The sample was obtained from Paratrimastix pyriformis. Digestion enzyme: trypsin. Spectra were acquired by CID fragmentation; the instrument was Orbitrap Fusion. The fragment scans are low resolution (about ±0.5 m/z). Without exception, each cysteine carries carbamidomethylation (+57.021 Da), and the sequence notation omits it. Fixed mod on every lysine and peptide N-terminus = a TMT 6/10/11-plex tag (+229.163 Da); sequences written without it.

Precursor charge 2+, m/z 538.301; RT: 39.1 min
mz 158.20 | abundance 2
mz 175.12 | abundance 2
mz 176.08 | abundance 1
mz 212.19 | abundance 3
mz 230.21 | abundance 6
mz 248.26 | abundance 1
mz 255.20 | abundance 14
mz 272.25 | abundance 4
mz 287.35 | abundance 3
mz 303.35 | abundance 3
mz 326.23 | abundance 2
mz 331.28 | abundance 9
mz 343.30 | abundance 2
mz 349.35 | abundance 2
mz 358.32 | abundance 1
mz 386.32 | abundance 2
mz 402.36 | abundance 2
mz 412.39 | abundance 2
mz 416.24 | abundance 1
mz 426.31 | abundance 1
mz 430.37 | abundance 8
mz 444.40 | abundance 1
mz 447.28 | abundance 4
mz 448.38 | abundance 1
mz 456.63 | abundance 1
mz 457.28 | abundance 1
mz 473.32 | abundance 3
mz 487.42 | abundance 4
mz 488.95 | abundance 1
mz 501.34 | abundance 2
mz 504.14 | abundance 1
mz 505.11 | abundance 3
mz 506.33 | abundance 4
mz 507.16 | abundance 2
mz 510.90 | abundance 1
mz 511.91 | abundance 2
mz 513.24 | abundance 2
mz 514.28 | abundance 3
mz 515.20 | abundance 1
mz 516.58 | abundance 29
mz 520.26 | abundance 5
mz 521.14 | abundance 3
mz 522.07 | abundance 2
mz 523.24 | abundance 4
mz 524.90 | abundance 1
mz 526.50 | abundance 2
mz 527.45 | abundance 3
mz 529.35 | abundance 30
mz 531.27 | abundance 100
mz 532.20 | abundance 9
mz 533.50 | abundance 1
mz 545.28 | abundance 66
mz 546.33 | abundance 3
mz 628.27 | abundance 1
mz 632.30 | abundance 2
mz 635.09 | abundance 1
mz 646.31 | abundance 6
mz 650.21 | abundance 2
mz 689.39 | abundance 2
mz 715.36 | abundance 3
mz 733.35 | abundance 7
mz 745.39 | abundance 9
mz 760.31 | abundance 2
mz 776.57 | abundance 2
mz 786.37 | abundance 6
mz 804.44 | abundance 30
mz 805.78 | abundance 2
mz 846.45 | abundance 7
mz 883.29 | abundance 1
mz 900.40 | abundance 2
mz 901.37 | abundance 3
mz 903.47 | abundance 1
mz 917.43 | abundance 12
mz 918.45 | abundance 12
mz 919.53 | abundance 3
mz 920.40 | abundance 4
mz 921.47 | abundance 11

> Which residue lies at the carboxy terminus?
It is arginine (R).

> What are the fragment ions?
175.12  y1
255.20  y2-17
272.25  y2
303.35  a1
331.28  b1
430.37  b2
513.24  y5-18
514.28  y5-17
515.20  y5-17 13C
527.45  b3-18
529.35  p-18^2
531.27  y5
532.20  y5 13C
545.28  b3
546.33  b3 13C
632.30  b4
646.31  y6
715.36  b5-18
733.35  b5
745.39  y7
786.37  b6-18
804.44  b6
901.37  b7

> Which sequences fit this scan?
TVDSTAPR (confident)

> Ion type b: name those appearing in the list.
b1, b2, b3, b4, b5, b6 and b7.

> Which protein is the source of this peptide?
BOS complex subunit NCLN (PAPYR_1996, A0ABQ8UQJ0), residues 267 to 274.